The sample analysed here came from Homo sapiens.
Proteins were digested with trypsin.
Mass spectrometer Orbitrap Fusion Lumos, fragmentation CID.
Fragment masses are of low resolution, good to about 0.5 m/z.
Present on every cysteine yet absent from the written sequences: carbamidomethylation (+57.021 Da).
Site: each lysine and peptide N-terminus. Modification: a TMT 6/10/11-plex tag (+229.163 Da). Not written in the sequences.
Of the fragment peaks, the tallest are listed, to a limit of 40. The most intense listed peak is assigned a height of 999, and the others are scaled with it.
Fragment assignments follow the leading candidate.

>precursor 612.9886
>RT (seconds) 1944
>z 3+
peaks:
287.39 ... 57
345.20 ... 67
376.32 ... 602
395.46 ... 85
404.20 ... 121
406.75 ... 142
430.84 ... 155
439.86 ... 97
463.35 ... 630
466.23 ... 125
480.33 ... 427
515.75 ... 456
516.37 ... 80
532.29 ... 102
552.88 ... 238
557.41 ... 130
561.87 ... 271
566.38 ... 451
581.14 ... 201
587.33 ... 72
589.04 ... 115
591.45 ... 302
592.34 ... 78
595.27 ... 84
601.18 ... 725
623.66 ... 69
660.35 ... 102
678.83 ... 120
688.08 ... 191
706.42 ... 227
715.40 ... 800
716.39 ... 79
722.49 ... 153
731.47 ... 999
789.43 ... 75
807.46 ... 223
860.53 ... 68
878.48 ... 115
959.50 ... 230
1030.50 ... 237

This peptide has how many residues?
Number of residues: 13.

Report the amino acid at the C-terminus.
Lysine (K).

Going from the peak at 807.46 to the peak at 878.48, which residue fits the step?
The gap equals 71.02 and corresponds to alanine (A), which has a residue mass of 71.04.

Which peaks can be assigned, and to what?
376.32 (y1 +K), 463.35 (y2 +S), 591.45 (y3 +Q), 706.42 (y4 +D), 807.46 (y5 +T), 404.20 (y5²⁺), 878.48 (y6 +A), 439.86 (y6²⁺), 561.87 (y8²⁺ +PF), 587.33 (b4), 715.40 (b5 +Q), 406.75 (b6²⁺ +P), 959.50 (b7 +F), 480.33 (b7²⁺), 1030.50 (b8 +A), 515.75 (b8²⁺), 566.38 (b9²⁺ +T), 623.66 (b10²⁺ +D), 688.08 (b11²⁺ +Q), 731.47 (b12²⁺ +S), 789.43 (y5-H2O), 860.53 (y6-H2O), 430.84 (y6-H2O²⁺), 552.88 (y8-H2O²⁺), 557.41 (b9-H2O²⁺), 678.83 (b11-H2O²⁺), 722.49 (b12-H2O²⁺), 592.34 (y3 M+1), 716.39 (b5 M+1)

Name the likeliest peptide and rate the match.
1. NGADQPFATDQSK (prob. 99%)

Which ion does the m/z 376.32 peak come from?
Assignment for m/z 376.32: y1, i.e. the last residue (K), charge 1+.